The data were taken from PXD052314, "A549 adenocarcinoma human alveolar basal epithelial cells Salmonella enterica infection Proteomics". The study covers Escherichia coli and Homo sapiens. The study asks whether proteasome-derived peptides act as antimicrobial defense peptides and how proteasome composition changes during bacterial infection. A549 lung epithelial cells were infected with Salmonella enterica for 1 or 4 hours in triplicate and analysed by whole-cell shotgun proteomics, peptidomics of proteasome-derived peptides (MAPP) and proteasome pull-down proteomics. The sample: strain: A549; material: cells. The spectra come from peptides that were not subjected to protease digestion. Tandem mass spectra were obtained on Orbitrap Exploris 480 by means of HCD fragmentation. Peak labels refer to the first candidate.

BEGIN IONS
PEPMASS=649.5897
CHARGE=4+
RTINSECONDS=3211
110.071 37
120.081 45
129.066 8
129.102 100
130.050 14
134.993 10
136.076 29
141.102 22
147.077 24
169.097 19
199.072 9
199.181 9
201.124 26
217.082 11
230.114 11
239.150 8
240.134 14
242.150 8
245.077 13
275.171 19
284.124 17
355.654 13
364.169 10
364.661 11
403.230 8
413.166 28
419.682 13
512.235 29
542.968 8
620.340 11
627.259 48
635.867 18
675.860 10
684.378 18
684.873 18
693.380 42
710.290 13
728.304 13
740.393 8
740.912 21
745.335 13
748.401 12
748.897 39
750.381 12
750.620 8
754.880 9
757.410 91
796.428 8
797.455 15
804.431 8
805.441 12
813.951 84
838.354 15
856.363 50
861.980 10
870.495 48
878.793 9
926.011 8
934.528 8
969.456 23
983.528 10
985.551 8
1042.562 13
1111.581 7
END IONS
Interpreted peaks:
ion	m/z
y1	147.077
y2	275.171
y3	403.230
y11++	635.867
y12++	693.380
y13++	757.410
y14++	813.951
y14+++	542.968
y15++	870.495
y16++	934.528
y18++	1042.562
b2	169.097
b3	284.124
b4	413.166
b5	512.235
b6	627.259
b7	728.304
b8	856.363
b9	969.456
y1-H2O	129.066
y1-NH3	130.050
y12-H2O++	684.378
y12-NH3++	684.873
y13-H2O++	748.401
y13-NH3++	748.897
y14-NH3++	805.441
y15-NH3++	861.980
y16-NH3++	926.011
b7-H2O	710.290
b8-H2O	838.354
a2	141.102
DT-H2O internal	199.072
DT internal	217.082
TQ internal	230.114
QL internal	242.150
DE internal	245.077
Putative IDs:
- PADEVDTQLLQDAARKEALQQKQ [99%]
Elemental formula: C109H183N33O40 | Mass error: -0.1 ppm | Organism: Homo sapiens | Residues the ladder does not order: P1-A2, A13-Q20